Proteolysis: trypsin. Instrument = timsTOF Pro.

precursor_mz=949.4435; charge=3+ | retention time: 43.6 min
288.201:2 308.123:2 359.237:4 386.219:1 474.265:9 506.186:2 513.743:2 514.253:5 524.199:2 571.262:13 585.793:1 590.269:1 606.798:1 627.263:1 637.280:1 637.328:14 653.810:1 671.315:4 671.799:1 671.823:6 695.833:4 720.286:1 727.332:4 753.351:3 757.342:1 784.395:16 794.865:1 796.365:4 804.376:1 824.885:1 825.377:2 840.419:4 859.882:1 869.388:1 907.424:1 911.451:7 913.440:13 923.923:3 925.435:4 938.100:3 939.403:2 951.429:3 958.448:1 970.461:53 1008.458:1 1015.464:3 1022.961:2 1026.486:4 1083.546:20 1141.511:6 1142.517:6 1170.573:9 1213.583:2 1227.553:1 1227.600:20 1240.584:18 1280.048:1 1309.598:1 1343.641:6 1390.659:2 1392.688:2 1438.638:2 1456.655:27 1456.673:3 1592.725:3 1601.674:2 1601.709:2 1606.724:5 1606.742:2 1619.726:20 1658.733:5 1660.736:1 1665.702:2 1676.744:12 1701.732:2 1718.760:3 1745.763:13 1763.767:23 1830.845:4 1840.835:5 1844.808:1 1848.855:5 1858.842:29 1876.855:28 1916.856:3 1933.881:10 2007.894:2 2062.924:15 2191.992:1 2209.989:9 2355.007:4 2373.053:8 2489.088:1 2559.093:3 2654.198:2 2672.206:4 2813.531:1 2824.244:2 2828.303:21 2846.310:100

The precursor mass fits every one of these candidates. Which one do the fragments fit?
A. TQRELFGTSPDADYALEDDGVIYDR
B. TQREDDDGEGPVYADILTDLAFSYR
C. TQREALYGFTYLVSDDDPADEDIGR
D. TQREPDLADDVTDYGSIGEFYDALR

The peptide is TQREPDLADDVTDYGSIGEFYDALR (D). A count of matched b and y ions gives 2 for A, 2 for B, 2 for C and 37 for D.

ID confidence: 0.99
Fragment assignments: 288.201 y(2)+ | 308.123 internal YGS | 359.237 y(3)+ | 386.219 b(3)+ | 474.265 y(4)+ | 513.743 b(9)++ | 571.262 b(10)++ | 585.793 y(10)++ | 627.263 internal PDLADD | 637.328 y(5)+ | 671.315 b(12)++ | 671.823 b(12)++ isotope | 695.833 y(12)++ | 727.332 b(6)+ | 753.351 y(13)++ | 784.395 y(6)+ | 794.865 y(14)-H2O++ | 840.419 b(7)+ | 911.451 b(8)+ | 913.440 y(7)+ | 958.448 b(18)-H2O++ | 970.461 y(8)+ | 1008.458 b(9)-H2O+ | 1022.961 b(19)-H2O++ | 1026.486 b(9)+ | 1083.546 y(9)+ | 1141.511 b(10)+ | 1142.517 b(10)+ isotope | 1170.573 y(10)+ | 1227.600 y(11)+ | 1240.584 b(11)+ | 1280.048 b(23)++ | 1390.659 y(12)+ | 1438.638 b(13)-H2O+ | 1456.655 b(13)+ | 1601.709 b(14)-H2O+ | 1606.742 y(14)+ | 1619.726 b(14)+ | 1658.733 b(15)-H2O+ | 1676.744 b(15)+ | 1745.763 b(16)-H2O+ | 1763.767 b(16)+ | 1848.855 a(17)+ | 1858.842 b(17)-H2O+ | 1876.855 b(17)+ | 1916.856 b(18)-NH3+ | 1933.881 b(18)+ | 2062.924 b(19)+ | 2191.992 b(20)-H2O+ | 2209.989 b(20)+ | 2355.007 b(21)-H2O+ | 2373.053 b(21)+ | 2559.093 b(23)+ | 2654.198 b(24)-H2O+ | 2672.206 b(24)+ | 2846.310 prec+